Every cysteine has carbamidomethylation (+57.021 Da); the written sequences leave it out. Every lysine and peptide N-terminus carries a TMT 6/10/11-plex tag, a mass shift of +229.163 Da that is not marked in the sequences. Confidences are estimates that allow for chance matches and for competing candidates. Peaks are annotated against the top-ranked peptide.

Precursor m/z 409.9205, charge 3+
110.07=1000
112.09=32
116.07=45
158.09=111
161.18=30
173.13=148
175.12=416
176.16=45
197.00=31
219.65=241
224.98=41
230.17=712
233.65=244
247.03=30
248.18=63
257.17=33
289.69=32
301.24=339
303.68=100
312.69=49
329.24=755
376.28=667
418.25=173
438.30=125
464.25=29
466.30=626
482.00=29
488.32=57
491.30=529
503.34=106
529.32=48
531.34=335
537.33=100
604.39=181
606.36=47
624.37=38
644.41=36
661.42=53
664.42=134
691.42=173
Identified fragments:
y(1) 376.28
y(2) 491.30
y(3) 604.39
y(4) 691.42
b(1) 329.24
b(2) 466.30
b(2)²⁺ 233.65
b(3) 537.33
b(4) 624.37
b(4)²⁺ 312.69
b(4)-H2O 606.36
b(4)-H2O²⁺ 303.68
a(1) 301.24
a(2) 438.30
Imm-H 110.07
cleaved tag 230.17
Peptide candidates: {"VHASLDK": "99%"}
Molecular formula: C49[13C]8H96N12[15N]2O15
Precursor error: +0.7 ppm
Explained intensity: 71%
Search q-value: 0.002
Peptide ends: one end was not made by the enzyme

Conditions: Species: Homo sapiens. Sample details: material: lysate mix of HEK293, K-562, HepG2 cells and placenta; method: kinobeads pull-down, TMT labelled. Digestion was done with trypsin.